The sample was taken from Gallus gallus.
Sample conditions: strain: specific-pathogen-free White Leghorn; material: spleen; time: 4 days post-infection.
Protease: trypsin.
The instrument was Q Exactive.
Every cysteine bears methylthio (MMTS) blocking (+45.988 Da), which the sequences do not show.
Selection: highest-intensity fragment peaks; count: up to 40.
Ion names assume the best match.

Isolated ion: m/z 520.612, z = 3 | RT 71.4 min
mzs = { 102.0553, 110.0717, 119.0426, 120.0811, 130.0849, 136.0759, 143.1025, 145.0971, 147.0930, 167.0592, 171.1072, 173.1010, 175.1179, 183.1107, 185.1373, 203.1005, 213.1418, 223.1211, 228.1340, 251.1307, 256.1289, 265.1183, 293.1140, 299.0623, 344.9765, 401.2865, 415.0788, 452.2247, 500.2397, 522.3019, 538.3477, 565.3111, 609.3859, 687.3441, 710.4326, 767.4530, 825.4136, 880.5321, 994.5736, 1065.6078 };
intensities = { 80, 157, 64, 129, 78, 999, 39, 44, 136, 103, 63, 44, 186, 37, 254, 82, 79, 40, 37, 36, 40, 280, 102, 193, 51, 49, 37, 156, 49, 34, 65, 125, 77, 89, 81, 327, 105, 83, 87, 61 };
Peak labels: 175.1179 = y1 +R; 401.2865 = y3 +LL; 538.3477 = y4 +H; 609.3859 = y5 +A; 710.4326 = y6 +T; 767.4530 = y7 +G; 880.5321 = y8 +L; 994.5736 = y9 +N; 1065.6078 = y10 +A; 293.1140 = b2 +YE; 265.1183 = a2; 203.1005 = int(TT); 228.1340 = int(NL); 102.0553 = immonium E; 110.0717 = immonium H; 136.0759 = immonium Y
Match: YETTANLGTAHLLR
Estimated confidence: confident
Monoisotopic mass: 1558.8104 Da; Bonds covered: 10 of 13; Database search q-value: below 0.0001; Order not fixed by the main ion series: Y1-E2